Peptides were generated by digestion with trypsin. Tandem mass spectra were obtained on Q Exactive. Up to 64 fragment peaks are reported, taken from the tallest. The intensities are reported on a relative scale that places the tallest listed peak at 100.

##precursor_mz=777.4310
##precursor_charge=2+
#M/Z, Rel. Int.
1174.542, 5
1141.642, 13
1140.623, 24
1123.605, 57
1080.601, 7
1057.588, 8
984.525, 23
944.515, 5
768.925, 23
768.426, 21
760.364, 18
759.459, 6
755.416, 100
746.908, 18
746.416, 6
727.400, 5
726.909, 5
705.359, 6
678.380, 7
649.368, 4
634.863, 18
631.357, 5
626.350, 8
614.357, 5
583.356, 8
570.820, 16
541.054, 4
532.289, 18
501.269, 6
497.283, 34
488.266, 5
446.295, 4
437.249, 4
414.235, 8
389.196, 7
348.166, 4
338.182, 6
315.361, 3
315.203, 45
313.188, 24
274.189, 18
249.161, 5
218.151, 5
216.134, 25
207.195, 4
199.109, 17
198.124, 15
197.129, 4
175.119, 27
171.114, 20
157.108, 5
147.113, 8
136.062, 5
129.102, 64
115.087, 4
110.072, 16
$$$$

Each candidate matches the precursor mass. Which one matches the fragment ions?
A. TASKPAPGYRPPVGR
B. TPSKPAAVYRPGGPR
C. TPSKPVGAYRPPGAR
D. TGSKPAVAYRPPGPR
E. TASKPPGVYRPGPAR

Answer: C

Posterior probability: 99%
What each peak is: 157.108 y1-H2O; 171.114 a2; 175.119 y1; 199.109 b2; 313.188 int(PSK); 414.235 b4; 488.266 int(AYRP); 497.283 y5; 570.820 y11++; 626.350 b12++; 634.863 y12++; 649.368 b7-H2O; 678.380 y13++; 726.909 y14++; 768.426 precursor-H2O++; 768.925 precursor-NH3++; 944.515 y9; 1057.588 b10; 1123.605 y11-NH3; 1140.623 y11